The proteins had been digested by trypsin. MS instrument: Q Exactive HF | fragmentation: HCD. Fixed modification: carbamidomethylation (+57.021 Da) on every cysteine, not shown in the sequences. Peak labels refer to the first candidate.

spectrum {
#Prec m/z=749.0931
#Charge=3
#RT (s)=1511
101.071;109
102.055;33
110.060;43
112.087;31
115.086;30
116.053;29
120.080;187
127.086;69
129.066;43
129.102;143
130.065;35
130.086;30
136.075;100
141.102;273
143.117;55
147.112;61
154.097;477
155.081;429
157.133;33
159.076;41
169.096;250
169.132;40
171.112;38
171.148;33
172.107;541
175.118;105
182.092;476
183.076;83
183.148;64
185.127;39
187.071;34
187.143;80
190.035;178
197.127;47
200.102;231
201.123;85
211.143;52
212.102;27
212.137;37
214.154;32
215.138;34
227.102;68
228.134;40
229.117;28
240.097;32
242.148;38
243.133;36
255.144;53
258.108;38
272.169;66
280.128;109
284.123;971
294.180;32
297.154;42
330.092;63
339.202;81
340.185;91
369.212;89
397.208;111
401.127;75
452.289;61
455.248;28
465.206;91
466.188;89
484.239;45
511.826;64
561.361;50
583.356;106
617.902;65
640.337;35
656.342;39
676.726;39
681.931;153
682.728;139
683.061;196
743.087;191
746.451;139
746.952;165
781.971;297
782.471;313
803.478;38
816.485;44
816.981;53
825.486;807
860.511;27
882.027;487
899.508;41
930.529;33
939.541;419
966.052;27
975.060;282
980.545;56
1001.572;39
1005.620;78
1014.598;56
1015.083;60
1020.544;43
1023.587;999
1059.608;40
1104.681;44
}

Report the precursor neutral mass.
Subtract 1.00728 from the m/z and multiply the result by 3: 2244.257 Da.

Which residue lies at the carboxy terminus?
Arginine (R)

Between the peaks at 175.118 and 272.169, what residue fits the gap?
A gap of 97.051 fits proline (P), residue mass 97.053.

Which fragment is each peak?
y1 175.118 | y2 272.169 | y5 583.356 | y9²⁺ 511.826 | y10²⁺ 561.361 | y11²⁺ 617.902 | y12²⁺ 681.931 | y13²⁺ 746.451 | y14²⁺ 781.971 | y15²⁺ 825.486 | y16²⁺ 882.027 | y17²⁺ 939.541 | y18²⁺ 975.060 | y19²⁺ 1023.587 | y19³⁺ 682.728 | b2 200.102 | b3 297.154 | y2-NH3 255.144 | y9-NH3 1005.620 | y10-NH3 1104.681 | y15-H2O²⁺ 816.485 | y15-NH3²⁺ 816.981 | y17-H2O²⁺ 930.529 | y18-H2O²⁺ 966.052 | b2-H2O 182.092 | b2-NH3 183.076 | b3-NH3 280.128 | b5-H2O 465.206 | b5-NH3 466.188 | a1 101.071 | a2 172.107 | parent-H2O³⁺ 743.087 | internal AP-CO 141.102 | internal GL-CO 143.117 | internal SA 159.076 | internal AP 169.096 | internal GL 171.112 | internal PL-CO 183.148 | internal AD 187.071 | internal LT-CO 187.143 | internal LT-H2O 197.127 | internal LS 201.123 | internal PL 211.143 | internal QL-CO 214.154 | internal LT 215.138 | internal DL 229.117 | internal EQ-H2O 240.097 | internal QL 242.148 | internal EQ 258.108 | internal PAD 284.123 | internal PADL 397.208 | internal PADLS 484.239 | imm. E 102.055 | imm. R-NH3 112.087 | y19³⁺ iso1 683.061 | y13²⁺ iso1 746.952 | y14²⁺ iso1 782.471

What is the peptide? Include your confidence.
#1 QAPADLSAEQLVGLLRPLTPR [0.99]